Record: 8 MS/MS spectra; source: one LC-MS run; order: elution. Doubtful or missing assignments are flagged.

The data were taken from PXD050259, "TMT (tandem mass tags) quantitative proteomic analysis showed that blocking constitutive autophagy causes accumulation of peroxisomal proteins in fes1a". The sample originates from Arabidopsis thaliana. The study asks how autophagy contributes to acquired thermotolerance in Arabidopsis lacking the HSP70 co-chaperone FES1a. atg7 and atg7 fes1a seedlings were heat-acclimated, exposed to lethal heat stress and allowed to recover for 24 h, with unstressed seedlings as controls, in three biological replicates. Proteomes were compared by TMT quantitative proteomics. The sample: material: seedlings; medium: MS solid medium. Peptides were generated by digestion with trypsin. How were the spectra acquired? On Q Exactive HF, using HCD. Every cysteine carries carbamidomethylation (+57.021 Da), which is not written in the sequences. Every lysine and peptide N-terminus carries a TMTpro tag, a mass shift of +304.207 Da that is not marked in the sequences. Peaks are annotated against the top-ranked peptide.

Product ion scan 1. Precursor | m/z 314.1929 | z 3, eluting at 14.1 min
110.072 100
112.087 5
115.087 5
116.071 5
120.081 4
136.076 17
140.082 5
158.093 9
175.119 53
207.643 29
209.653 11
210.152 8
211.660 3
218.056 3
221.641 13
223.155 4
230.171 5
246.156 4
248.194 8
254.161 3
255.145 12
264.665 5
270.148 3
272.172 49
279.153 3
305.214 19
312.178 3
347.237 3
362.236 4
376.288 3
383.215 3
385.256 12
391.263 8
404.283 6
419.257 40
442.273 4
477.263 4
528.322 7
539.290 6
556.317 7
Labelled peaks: no assignments
Candidate sequences: no reliable match
Precursor neutral mass: 939.557 Da

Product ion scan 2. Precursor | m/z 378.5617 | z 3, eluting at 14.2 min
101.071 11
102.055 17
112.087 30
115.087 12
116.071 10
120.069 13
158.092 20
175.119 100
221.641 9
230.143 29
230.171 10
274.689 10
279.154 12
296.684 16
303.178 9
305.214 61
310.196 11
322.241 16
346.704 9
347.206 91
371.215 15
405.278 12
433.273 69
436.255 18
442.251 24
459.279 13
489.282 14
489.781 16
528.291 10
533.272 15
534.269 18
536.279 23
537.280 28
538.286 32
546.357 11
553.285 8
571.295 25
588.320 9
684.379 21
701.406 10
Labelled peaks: y1 175.119, y4 459.279, y4²⁺ 230.143, y5 588.320, y6 701.406, b1 433.273, b2 546.357, y1-NH3 158.092, y3-NH3 371.215, y4-NH3 442.251, y5-NH3 571.295, y6-NH3 684.379, a1 405.278, imm(Q) 101.071, imm(E) 102.055, imm(R-NH3) 112.087, intact tag 305.214
Candidate sequences:
1) QIEAGRR: 0.80
Precursor neutral mass: 1132.663 Da

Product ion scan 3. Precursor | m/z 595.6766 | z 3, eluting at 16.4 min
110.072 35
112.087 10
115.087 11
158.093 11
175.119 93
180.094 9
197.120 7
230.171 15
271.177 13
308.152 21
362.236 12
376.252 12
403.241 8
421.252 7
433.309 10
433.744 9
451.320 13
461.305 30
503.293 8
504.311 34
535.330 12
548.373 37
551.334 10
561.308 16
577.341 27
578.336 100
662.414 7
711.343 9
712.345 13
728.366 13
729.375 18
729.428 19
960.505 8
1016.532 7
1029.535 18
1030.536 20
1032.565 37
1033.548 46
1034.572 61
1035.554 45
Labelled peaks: no assignments
Candidate sequences: no reliable match
Precursor neutral mass: 1784.008 Da

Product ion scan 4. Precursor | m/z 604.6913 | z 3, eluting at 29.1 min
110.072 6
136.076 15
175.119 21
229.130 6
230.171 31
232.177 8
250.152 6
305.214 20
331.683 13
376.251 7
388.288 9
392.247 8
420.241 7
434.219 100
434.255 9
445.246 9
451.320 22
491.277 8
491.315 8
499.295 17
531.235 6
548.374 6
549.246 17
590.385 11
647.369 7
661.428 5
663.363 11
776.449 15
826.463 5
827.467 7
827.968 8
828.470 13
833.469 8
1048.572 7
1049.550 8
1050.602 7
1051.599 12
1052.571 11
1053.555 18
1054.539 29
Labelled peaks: no assignments
Candidate sequences: none found
Precursor neutral mass: 1811.052 Da

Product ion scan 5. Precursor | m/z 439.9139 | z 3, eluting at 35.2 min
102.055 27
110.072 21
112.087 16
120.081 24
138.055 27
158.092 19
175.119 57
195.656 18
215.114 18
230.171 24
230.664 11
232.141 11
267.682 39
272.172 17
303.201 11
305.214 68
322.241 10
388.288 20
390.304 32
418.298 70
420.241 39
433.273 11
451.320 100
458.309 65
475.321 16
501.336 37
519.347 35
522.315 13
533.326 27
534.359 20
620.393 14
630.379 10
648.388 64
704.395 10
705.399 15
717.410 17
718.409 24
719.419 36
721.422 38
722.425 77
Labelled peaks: y1 175.119, y2 272.172, y4 522.315, b1 433.273, y1-NH3 158.092, imm(H) 110.072, imm(R-NH3) 112.087, imm(F) 120.081, intact tag 305.214
Candidate sequences:
1) QTFDHIPR: 0.60
2) QQSRQNPR: 0.10
More than one sequence is compatible with the scan.
Precursor neutral mass: 1316.720 Da

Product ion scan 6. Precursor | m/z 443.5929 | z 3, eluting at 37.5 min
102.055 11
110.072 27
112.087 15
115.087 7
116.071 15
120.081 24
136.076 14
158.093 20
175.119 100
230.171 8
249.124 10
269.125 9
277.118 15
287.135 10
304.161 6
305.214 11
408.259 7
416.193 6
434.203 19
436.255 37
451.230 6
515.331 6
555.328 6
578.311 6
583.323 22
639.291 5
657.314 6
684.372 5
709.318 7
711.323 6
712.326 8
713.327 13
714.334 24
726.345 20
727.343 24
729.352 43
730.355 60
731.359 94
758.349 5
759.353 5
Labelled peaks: y1 175.119, y4 515.331, b3 578.311, y1-NH3 158.093, imm(H) 110.072, imm(R-NH3) 112.087, intact tag 305.214
Candidate sequences:
1) ASDVHLNIR: 0.35
Precursor neutral mass: 1327.757 Da

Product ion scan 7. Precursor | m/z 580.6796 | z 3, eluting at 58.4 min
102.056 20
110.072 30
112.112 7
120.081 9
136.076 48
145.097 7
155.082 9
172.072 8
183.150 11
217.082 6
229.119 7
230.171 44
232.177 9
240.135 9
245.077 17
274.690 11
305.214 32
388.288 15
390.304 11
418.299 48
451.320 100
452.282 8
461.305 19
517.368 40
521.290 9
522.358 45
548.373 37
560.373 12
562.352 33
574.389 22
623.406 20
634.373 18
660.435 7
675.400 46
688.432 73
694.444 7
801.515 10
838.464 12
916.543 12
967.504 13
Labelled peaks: no assignments
Candidate sequences: none found
Precursor neutral mass: 1739.017 Da

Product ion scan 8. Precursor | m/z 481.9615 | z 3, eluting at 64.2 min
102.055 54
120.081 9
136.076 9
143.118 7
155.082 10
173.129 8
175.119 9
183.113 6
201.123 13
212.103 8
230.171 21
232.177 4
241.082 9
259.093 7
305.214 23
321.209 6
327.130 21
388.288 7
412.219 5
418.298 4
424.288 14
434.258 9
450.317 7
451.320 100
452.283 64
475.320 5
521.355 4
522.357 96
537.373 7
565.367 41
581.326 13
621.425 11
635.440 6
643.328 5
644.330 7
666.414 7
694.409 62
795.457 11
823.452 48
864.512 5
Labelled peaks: y1 451.320, y2 522.357, y3 621.425, b1 452.283, b2 565.367, b3 694.409, b4 823.452, a1 424.288, a2 537.373, a3 666.414, a4 795.457, internal-EE-H2O 241.082, internal-EE 259.093, imm(E) 102.055, imm(F) 120.081, intact tag 305.214
Candidate sequences:
1) FIEEVAK: 0.90
PTMs: only the fixed ones
Error: -0.2 ppm
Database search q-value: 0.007
Precursor neutral mass: 1442.863 Da
Order taken from the database: none